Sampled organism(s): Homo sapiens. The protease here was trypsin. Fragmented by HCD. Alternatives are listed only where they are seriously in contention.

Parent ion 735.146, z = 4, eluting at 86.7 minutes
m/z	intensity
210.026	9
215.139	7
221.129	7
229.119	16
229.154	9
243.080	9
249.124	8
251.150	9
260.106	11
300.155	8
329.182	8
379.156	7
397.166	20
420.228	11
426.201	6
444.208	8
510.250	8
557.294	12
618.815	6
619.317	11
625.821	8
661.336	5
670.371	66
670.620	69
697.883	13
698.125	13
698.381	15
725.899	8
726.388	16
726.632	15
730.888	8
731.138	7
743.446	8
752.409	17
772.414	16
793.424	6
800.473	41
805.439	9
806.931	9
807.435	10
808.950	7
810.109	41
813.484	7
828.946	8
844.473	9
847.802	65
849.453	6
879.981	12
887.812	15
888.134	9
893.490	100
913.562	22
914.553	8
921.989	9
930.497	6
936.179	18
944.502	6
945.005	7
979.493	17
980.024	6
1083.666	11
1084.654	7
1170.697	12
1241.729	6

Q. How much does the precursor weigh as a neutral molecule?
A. Taking the proton mass 1.00728 off the m/z and then multiplying by 4 gives 2936.555 Da.

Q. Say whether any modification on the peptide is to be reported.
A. Modifications to report: none.

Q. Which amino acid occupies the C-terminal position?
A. Residue: arginine (R).

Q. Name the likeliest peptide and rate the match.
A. MQHLIAREAEAAIYHLQLFEELRR [99%]

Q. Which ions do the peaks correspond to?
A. 243.080 is b2-NH3, 251.150 is internal-HL, 260.106 is b2, 379.156 is b3-H2O, 397.166 is b3, 510.250 is b4, 625.821 is b11^2, 661.336 is b12^2, 670.371 is y22^4, 670.620 is y22^4 iso1, 730.888 is p-NH3^4, 731.138 is p-NH3^4 iso1, 752.409 is y11^2, 772.414 is y19^3, 808.950 is y12^2, 810.109 is y20^3, 844.473 is y13^2, 847.802 is y21^3, 849.453 is y6, 879.981 is y14^2, 893.490 is y22^3, 936.179 is y23^3, 944.502 is y15^2, 945.005 is y15^2 iso1, 980.024 is y16^2